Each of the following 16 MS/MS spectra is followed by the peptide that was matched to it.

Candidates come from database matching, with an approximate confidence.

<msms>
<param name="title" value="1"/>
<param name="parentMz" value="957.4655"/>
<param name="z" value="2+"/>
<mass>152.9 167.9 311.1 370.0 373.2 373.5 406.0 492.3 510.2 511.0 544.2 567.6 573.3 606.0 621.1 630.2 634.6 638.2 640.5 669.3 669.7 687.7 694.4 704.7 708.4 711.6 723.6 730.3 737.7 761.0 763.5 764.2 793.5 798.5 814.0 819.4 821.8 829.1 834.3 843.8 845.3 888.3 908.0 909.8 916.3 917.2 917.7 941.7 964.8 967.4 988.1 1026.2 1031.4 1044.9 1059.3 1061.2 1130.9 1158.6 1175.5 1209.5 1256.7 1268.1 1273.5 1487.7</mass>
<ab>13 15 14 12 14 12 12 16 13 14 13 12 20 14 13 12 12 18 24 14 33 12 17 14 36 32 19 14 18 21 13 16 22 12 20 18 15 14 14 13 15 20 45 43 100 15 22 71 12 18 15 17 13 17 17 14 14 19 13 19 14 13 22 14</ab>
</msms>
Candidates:
1) IDPTTIDLEPSTEEPEK, 90%
Modifications: none | Matched intensity: 17% | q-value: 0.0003
Peak identities: [(373.2, "y3"), (819.4, "y7"), (916.3, "y8"), (1158.6, "y10"), (1273.5, "y11"), (1487.7, "y13"), (510.2, "b5-H2O"), (917.2, "y8 iso1")]

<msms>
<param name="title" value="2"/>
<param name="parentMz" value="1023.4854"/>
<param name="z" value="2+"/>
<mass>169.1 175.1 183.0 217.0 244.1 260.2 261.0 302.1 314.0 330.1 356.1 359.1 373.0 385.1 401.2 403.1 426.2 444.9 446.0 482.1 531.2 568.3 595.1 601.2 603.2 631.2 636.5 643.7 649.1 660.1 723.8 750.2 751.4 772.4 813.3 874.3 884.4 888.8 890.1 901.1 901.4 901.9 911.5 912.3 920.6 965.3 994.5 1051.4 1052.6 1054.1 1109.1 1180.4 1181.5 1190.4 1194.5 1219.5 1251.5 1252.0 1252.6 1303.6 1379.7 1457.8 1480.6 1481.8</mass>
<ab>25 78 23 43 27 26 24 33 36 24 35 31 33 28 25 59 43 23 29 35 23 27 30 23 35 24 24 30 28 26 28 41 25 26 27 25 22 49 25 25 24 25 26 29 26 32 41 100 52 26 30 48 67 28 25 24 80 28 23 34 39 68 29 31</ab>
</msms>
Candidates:
1) WDTYTQAEGIMFSLIDR, 99%
Modifications: none | Matched intensity: 34% | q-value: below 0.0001
Peak identities: [(175.1, "y1"), (603.2, "y5"), (750.2, "y6"), (994.5, "y8"), (1051.4, "y9"), (1180.4, "y10"), (1251.5, "y11"), (1379.7, "y12"), (1480.6, "y13"), (302.1, "b2"), (649.1, "b5-H2O"), (385.1, "b3-H2O or y3-H2O"), (403.1, "b3 or y3"), (751.4, "y6 iso1"), (1052.6, "y9 iso1"), (1481.8, "y13 iso1")]

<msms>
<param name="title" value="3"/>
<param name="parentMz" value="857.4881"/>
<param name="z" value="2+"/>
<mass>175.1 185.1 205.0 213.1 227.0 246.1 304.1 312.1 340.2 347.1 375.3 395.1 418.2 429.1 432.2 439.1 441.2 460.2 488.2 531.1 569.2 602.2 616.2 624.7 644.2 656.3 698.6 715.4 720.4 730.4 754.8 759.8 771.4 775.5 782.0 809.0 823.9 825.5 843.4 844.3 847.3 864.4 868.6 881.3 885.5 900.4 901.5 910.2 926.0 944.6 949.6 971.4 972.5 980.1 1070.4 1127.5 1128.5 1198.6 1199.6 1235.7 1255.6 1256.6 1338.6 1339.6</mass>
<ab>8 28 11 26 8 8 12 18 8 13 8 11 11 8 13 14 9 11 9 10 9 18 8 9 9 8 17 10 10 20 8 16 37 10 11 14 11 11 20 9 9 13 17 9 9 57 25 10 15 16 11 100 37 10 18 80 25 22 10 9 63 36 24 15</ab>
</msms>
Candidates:
1) VLVM(ox)GAGVAGLQAIATAR, 99%
Modifications: oxidation on M4 | Matched intensity: 62% | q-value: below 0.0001
Peak identities: [(175.1, "y1"), (246.1, "y2"), (347.1, "y3"), (418.2, "y4"), (531.1, "y5"), (602.2, "y6"), (730.4, "y7"), (843.4, "y8"), (900.4, "y9"), (971.4, "y10"), (1070.4, "y11"), (1127.5, "y12"), (1198.6, "y13"), (1255.6, "y14"), (213.1, "b2"), (312.1, "b3"), (644.2, "b7"), (441.2, "b4-H2O"), (569.2, "b6-H2O"), (185.1, "a2"), (488.2, "a5"), (616.2, "a7"), (715.4, "a8"), (844.3, "y8 iso1"), (901.5, "y9 iso1"), (972.5, "y10 iso1"), (1128.5, "y12 iso1"), (1199.6, "y13 iso1"), (1256.6, "y14 iso1")]

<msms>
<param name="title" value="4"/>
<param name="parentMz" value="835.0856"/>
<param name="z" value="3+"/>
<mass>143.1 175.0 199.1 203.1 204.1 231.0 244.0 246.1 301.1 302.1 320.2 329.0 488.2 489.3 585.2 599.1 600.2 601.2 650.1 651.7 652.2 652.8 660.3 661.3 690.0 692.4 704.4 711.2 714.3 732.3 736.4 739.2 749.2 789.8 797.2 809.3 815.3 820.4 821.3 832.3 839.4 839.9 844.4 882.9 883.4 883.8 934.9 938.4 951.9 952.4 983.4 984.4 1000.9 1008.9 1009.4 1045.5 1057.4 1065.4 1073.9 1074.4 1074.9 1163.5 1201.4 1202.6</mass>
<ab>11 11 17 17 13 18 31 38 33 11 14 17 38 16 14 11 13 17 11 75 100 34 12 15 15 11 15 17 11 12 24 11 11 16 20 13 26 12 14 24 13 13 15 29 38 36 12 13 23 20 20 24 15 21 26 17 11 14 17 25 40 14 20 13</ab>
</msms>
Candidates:
1) GEGIMNHSFLDYRPLIGDIEAR, 99%
Modifications: none | Matched intensity: 37% | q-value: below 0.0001
Peak identities: [(175.0, "y1"), (246.1, "y2"), (488.2, "y4"), (660.3, "y6"), (983.4, "y9"), (652.2, "y11++"), (839.9, "y14++"), (883.4, "y15++"), (951.9, "y16++"), (1074.4, "y18++"), (244.0, "b3"), (739.2, "b7"), (1201.4, "b11"), (601.2, "b11++"), (711.2, "a7"), (585.2, "y5-H2O or b6-NH3"), (809.3, "b8-NH3 or b14++"), (1008.9, "y17++ or b18++"), (489.3, "y4 iso1"), (1202.6, "b11 iso1")]

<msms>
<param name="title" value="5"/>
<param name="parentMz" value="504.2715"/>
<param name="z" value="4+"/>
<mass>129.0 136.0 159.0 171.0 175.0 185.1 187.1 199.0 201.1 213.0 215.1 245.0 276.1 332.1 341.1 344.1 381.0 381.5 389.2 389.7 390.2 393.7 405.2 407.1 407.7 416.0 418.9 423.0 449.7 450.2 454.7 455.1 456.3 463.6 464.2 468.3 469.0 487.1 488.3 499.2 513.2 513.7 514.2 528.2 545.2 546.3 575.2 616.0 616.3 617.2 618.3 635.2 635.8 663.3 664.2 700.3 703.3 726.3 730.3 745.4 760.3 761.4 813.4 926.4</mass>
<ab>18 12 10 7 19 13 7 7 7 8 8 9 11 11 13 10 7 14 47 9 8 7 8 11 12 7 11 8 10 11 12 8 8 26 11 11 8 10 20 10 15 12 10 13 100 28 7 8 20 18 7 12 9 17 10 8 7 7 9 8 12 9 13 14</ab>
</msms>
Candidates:
1) M(ox)KHTLSVLVEDEAGVLTR, 99%
Modifications: oxidation on M1 | Matched intensity: 40% | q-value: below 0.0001
Peak identities: [(175.0, "y1"), (389.2, "y3"), (488.3, "y4"), (545.2, "y5"), (616.3, "y6"), (745.4, "y7"), (407.1, "b7++"), (926.4, "b8"), (513.2, "b9++"), (635.2, "b11++"), (700.3, "b12++"), (726.3, "b13-H2O++"), (276.1, "y2 or b2"), (813.4, "b7 or b15++"), (546.3, "y5 iso1")]

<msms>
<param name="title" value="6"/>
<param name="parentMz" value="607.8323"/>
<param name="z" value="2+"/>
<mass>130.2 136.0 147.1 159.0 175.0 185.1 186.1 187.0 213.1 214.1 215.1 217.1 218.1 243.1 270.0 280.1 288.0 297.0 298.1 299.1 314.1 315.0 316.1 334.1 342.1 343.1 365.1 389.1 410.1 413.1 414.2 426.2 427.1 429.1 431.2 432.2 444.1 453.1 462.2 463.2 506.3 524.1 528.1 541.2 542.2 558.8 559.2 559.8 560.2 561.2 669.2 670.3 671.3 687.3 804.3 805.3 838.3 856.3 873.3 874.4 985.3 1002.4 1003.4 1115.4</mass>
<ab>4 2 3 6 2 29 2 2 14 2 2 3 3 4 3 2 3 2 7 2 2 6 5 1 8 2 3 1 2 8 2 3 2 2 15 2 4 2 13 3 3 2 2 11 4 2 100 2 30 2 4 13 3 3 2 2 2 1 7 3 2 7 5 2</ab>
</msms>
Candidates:
1) VLEWQPPFAK, 99%
Modifications: none | Matched intensity: 61% | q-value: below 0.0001
Peak identities: [(147.1, "y1"), (218.1, "y2"), (365.1, "y3"), (462.2, "y4"), (559.2, "y5"), (687.3, "y6"), (873.3, "y7"), (1002.4, "y8"), (1115.4, "y9"), (213.1, "b2"), (342.1, "b3"), (444.1, "y4-H2O"), (541.2, "y5-H2O"), (670.3, "y6-NH3"), (185.1, "a2"), (159.0, "Imm-W"), (463.2, "y4 iso1"), (671.3, "y6-NH3 iso1"), (874.4, "y7 iso1"), (1003.4, "y8 iso1")]

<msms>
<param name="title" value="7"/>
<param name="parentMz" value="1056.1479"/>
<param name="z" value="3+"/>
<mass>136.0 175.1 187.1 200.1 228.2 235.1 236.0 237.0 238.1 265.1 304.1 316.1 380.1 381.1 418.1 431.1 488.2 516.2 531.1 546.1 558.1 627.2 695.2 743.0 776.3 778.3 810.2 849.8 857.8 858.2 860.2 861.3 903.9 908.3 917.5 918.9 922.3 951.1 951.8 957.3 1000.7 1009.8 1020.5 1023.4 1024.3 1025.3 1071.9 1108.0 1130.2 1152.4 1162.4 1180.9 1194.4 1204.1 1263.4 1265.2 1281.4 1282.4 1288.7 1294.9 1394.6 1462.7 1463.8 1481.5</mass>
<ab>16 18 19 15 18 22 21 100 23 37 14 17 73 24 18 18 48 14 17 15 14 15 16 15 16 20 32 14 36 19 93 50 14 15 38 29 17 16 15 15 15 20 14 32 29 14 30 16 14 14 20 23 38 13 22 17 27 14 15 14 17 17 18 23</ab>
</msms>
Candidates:
1) TYDVTDINLDSQSPHSIQEYPC(cam)DELAR, 90%
Modifications: carbamidomethylation on C22 | Matched intensity: 40% | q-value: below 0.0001
Peak identities: [(175.1, "y1"), (488.2, "y4"), (860.2, "y7"), (1023.4, "y8"), (1152.4, "y9"), (857.8, "y14++"), (1394.6, "y24++"), (265.1, "b2"), (380.1, "b3"), (695.2, "b6"), (922.3, "b8"), (228.2, "y2-H2O"), (237.0, "a2"), (136.0, "Imm-Y"), (381.1, "b3 iso1"), (861.3, "y7 iso1")]

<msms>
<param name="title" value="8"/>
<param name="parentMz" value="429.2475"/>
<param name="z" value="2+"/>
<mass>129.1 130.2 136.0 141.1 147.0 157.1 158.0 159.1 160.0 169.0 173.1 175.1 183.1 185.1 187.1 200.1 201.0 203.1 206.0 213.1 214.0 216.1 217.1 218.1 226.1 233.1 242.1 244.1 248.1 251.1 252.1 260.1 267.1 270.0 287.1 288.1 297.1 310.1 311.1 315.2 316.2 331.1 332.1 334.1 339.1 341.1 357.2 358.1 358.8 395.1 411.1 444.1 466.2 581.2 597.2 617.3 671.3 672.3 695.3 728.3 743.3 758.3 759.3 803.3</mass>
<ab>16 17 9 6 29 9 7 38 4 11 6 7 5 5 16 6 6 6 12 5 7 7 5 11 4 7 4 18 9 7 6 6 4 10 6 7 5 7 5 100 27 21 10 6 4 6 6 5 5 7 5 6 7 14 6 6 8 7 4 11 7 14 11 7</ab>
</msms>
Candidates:
1) VSGWLPAK, 99%
Modifications: none | Matched intensity: 38% | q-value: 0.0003
Peak identities: [(147.0, "y1"), (218.1, "y2"), (315.2, "y3"), (671.3, "y6"), (758.3, "y7"), (187.1, "b2"), (244.1, "b3"), (129.1, "y1-H2O"), (200.1, "y2-H2O"), (297.1, "y3-H2O"), (597.2, "y5-NH3"), (169.0, "b2-H2O"), (226.1, "b3-H2O"), (216.1, "a3")]

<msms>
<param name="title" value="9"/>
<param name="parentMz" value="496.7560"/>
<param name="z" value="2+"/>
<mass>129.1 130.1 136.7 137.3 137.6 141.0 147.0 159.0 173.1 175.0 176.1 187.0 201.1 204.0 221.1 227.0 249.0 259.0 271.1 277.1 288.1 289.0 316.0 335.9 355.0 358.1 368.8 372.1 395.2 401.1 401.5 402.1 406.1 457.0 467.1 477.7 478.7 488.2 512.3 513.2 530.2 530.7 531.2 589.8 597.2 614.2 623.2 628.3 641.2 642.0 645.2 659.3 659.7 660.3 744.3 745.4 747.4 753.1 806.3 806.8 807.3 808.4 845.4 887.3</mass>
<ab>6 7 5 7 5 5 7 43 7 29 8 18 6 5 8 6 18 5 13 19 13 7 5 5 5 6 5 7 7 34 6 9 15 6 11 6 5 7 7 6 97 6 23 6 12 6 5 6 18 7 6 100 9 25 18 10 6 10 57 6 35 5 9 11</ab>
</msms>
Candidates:
1) DAFEEILR, 99%
Modifications: none | Matched intensity: 48% | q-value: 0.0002
Peak identities: [(175.0, "y1"), (288.1, "y2"), (401.1, "y3"), (530.2, "y4"), (659.3, "y5"), (806.3, "y6"), (187.0, "b2"), (271.1, "y2-NH3"), (512.3, "y4-H2O"), (641.2, "y5-H2O"), (316.0, "b3-H2O"), (159.0, "a2")]

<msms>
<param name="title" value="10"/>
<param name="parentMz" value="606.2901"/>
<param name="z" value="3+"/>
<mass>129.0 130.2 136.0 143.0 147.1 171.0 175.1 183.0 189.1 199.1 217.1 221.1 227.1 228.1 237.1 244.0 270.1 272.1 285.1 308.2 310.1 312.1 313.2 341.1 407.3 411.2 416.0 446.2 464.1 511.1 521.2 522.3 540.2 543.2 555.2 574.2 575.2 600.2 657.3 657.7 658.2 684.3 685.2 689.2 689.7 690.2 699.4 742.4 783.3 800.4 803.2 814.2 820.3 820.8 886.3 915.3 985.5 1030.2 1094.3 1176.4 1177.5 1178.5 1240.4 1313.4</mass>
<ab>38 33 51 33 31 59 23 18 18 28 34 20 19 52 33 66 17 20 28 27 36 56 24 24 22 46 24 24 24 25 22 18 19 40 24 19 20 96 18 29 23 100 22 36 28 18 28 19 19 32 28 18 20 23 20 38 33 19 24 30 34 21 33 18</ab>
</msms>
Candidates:
1) LGVAVHFDM(ox)EQYTYK, 99%
Modifications: oxidation on M9 | Matched intensity: 34% | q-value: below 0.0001
Peak identities: [(147.1, "y1"), (310.1, "y2"), (411.2, "y3"), (574.2, "y4"), (416.0, "y6++"), (1240.4, "y9"), (689.2, "y10++"), (171.0, "b2"), (270.1, "b3"), (341.1, "b4"), (129.0, "y1-H2O"), (684.3, "y5-H2O"), (143.0, "a2"), (600.2, "precursor-H2O+++"), (136.0, "Imm-Y"), (685.2, "y5-H2O iso1")]

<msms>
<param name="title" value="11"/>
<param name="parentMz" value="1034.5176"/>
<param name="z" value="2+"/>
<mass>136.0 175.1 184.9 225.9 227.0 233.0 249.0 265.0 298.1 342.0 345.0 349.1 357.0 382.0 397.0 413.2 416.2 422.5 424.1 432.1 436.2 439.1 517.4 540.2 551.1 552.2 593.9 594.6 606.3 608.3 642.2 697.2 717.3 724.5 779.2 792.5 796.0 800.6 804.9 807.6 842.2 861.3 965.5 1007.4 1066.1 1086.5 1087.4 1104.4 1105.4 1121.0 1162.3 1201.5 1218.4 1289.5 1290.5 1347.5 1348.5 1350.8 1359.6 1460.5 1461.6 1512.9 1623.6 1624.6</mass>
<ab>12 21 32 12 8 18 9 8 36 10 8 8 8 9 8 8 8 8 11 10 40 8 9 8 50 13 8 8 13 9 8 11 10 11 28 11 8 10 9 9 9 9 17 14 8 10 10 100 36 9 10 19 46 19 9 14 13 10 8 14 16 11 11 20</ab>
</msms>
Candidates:
1) AILFYLENPEVIDDSSSR, 99%
Modifications: none | Matched intensity: 55% | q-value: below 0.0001
Peak identities: [(175.1, "y1"), (349.1, "y3"), (436.2, "y4"), (551.1, "y5"), (779.2, "y7"), (1007.4, "y9"), (1104.4, "y10"), (1218.4, "y11"), (1347.5, "y12"), (1460.5, "y13"), (1623.6, "y14"), (184.9, "b2"), (298.1, "b3"), (608.3, "b5"), (1289.5, "b11"), (861.3, "y8-NH3"), (136.0, "Imm-Y"), (552.2, "y5 iso1"), (1105.4, "y10 iso1"), (1290.5, "b11 iso1"), (1348.5, "y12 iso1")]

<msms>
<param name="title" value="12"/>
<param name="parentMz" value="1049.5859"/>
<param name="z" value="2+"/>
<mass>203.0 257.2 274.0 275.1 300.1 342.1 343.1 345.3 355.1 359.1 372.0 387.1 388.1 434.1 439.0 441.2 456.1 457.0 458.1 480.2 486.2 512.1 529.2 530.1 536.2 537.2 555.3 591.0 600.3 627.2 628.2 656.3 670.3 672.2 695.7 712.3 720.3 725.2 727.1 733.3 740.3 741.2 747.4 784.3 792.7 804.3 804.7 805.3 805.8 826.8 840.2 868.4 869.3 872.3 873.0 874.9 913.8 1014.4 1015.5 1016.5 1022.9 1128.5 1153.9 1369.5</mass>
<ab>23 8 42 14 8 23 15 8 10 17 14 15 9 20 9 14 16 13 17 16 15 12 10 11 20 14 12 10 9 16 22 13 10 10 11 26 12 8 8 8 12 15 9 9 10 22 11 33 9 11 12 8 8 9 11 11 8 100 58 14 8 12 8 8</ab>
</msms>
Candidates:
1) MAALVSLDGLIPLGPDFLQK, 90%
Modifications: none | Matched intensity: 38% | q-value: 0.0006
Peak identities: [(275.1, "y2"), (388.1, "y3"), (747.4, "y6"), (804.3, "y7"), (1014.4, "y9"), (203.0, "b2"), (274.0, "b3"), (387.1, "b4"), (486.2, "b5"), (257.2, "y2-H2O"), (840.2, "b9-H2O"), (359.1, "a4"), (458.1, "a5"), (555.3, "b6-H2O or y10-H2O++"), (1015.5, "y9 iso1")]

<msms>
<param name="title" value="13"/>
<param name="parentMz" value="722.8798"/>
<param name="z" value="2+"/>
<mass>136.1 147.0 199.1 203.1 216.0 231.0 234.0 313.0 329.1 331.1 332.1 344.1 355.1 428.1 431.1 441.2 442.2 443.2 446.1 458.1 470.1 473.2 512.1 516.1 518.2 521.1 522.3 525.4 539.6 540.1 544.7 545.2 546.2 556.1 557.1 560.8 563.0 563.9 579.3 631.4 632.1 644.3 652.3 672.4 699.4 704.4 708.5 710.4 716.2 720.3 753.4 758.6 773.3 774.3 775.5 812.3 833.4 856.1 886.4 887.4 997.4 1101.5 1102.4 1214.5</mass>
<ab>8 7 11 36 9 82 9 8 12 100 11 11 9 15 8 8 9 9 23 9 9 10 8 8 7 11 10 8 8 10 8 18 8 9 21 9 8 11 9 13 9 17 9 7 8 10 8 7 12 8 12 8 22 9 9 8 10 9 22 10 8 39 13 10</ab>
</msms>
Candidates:
1) TEISQLEVVDPSK, 99%
Modifications: none | Matched intensity: 55% | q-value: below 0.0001
Peak identities: [(147.0, "y1"), (234.0, "y2"), (331.1, "y3"), (446.1, "y4"), (545.2, "y5"), (644.3, "y6"), (773.3, "y7"), (886.4, "y8"), (1101.5, "y10"), (1214.5, "y11"), (231.0, "b2"), (344.1, "b3"), (431.1, "b4"), (216.0, "y2-H2O"), (313.0, "y3-H2O"), (428.1, "y4-H2O"), (997.4, "y9-NH3"), (203.1, "a2"), (546.2, "y5 iso1"), (774.3, "y7 iso1"), (887.4, "y8 iso1"), (1102.4, "y10 iso1")]

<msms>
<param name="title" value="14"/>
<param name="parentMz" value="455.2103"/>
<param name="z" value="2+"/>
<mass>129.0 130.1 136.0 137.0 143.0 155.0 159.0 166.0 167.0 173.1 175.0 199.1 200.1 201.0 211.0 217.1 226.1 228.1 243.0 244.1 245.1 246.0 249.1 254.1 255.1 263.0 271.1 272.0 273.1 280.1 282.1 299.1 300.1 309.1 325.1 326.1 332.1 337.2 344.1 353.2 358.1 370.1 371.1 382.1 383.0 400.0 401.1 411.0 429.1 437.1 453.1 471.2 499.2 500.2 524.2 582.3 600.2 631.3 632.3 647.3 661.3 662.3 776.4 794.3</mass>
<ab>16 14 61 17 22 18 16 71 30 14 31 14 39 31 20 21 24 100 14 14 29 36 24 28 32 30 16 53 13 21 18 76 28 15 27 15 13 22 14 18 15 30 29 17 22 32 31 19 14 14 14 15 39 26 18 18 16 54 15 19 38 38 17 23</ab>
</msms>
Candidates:
1) VQAAEMNF, 99%
Modifications: none | Matched intensity: 29% | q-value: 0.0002
Peak identities: [(166.0, "y1"), (280.1, "y2"), (411.0, "y3"), (228.1, "b2"), (299.1, "b3"), (370.1, "b4"), (499.2, "b5"), (263.0, "y2-NH3"), (211.0, "b2-NH3"), (282.1, "b3-NH3"), (353.2, "b4-NH3"), (200.1, "a2"), (271.1, "a3")]

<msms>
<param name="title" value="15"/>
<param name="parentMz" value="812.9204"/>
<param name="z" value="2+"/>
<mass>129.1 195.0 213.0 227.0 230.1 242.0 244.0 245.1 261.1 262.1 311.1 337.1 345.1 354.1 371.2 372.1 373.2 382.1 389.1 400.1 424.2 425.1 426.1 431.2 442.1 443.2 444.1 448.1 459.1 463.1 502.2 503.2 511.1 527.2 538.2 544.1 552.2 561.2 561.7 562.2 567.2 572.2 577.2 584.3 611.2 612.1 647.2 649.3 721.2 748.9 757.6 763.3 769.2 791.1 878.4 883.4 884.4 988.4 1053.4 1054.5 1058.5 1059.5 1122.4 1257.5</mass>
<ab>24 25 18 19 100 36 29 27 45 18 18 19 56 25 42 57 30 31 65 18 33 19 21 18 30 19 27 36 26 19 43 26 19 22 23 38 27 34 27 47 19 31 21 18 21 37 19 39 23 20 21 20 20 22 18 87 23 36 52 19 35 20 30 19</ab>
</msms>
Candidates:
1) TQDNLGIAYFIQNK, 99%
Modifications: none | Matched intensity: 45% | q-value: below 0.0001
Peak identities: [(261.1, "y2"), (389.1, "y3"), (502.2, "y4"), (649.3, "y5"), (883.4, "y7"), (1053.4, "y9"), (527.2, "y9++"), (584.3, "y10++"), (230.1, "b2"), (345.1, "b3"), (459.1, "b4"), (572.2, "b5"), (129.1, "y1-H2O"), (244.0, "y2-NH3"), (371.2, "y3-H2O"), (372.1, "y3-NH3"), (213.0, "b2-NH3"), (611.2, "b6-H2O"), (431.2, "a4"), (442.1, "y7++ or b4-NH3"), (884.4, "y7 iso1"), (1054.5, "y9 iso1")]

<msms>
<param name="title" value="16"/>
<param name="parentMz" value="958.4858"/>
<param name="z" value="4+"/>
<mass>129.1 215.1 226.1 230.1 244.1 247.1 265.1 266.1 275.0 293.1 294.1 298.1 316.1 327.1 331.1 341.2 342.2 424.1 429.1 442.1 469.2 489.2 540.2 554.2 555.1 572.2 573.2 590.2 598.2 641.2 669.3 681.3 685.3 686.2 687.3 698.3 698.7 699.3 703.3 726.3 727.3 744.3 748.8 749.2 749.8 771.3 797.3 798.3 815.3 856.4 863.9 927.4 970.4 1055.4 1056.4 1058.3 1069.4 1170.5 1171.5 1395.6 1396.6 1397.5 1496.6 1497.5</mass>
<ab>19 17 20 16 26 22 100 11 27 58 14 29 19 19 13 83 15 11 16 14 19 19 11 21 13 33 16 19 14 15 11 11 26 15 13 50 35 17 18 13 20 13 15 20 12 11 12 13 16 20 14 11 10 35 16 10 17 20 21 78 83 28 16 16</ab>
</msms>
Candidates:
1) EYITTLIKPQSESSANETLTQTPQTNVEEEKPPK, 90%
Modifications: none | Matched intensity: 53% | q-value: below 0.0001
Peak identities: [(244.1, "y2"), (341.2, "y3"), (469.2, "y4"), (598.2, "y5"), (727.3, "y6"), (856.4, "y7"), (1069.4, "y9"), (1170.5, "y10"), (1395.6, "y12"), (698.3, "y12++"), (1496.6, "y13"), (748.8, "y13++"), (970.4, "y17++"), (1171.5, "y21++"), (293.1, "b2"), (226.1, "y2-H2O"), (275.0, "b2-H2O"), (489.2, "b4-H2O"), (590.2, "b5-H2O"), (703.3, "b6-H2O"), (265.1, "a2"), (1396.6, "y12 iso1"), (1497.5, "y13 iso1")]

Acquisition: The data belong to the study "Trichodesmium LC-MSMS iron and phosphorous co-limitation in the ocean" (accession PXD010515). The analysed material came from Trichodesmium erythraeum IMS101. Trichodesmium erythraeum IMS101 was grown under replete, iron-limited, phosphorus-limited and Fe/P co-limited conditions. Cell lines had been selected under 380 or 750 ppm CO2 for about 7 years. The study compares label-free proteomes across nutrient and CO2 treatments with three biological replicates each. The sample: strain: IMS101. The peptides come from proteins digested with trypsin. Instrument of acquisition: Orbitrap Fusion. Fragment masses are of low resolution, good to about 0.5 m/z.